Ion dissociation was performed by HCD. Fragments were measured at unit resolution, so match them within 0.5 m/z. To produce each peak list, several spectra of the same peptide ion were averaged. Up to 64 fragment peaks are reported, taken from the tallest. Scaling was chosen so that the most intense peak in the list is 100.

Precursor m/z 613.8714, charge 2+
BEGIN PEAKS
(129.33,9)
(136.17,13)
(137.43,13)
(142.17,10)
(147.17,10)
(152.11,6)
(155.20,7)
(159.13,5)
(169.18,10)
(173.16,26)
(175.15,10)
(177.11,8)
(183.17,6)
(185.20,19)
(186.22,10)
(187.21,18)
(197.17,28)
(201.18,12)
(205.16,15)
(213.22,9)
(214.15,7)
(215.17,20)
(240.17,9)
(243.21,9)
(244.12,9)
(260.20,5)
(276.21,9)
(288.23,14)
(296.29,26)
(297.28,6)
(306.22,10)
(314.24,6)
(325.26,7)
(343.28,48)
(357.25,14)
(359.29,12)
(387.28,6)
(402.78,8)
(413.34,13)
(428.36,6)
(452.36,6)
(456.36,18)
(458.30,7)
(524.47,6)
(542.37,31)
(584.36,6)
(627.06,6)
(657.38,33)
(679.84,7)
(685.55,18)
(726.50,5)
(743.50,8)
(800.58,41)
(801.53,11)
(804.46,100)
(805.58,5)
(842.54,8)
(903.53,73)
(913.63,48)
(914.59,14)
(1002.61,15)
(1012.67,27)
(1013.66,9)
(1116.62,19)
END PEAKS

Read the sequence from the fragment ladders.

The precursor ion (m/z 613.8714, charge 2+) has a neutral mass of 1225.728 Da.

y ladder as read from the C-terminus, with water plus a proton (19.018) as the base:
y1 147.17: +128.15 = K/Q
y3 343.28: +196.11 = a gap, perhaps P + V
y4 456.36: +113.08 = L/I
y5 584.36: +128.00 = K/Q
y6 685.55: +101.19 = T
y7 800.58: +115.03 = D
y8 913.63: +113.05 = L/I
y9 1012.67: +99.04 = V
Final y -> MH+: 214.07 = a gap, perhaps D + V, or L/I + T

From the N-terminus, the b series, with one proton (1.007) as its origin:
b2 215.17: +214.16 = a gap, perhaps D + V, or L/I + T
b3 314.24: +99.07 = V
b5 542.37: +228.13 = a gap, perhaps D + L/I, or E + V, or M + P, or N + N

These steps get as far as [214.16 Da]VLDT(K/Q)L[196.11 Da](K/Q), leaving the gaps open. Mass does not tell L from I, so L stands for either.

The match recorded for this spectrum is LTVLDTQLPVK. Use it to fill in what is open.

- LT: calculated 214.132, observed 214.16
- PV: calculated 196.121, observed 196.11
The peptide's calculated mass is 1225.728 Da.

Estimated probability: 99%
Annotation:
- 147.17: y1
- 343.28: y3
- 456.36: y4
- 584.36: y5
- 685.55: y6
- 800.58: y7
- 913.63: y8
- 1012.67: y9
- 215.17: b2
- 314.24: b3
- 542.37: b5
- 325.26: y3-H2O
- 197.17: b2-H2O
- 296.29: b3-H2O
- 524.47: b5-H2O
- 187.21: a2
- 743.50: a7
- 801.53: y7 13C
- 914.59: y8 13C
- 1013.66: y9 13C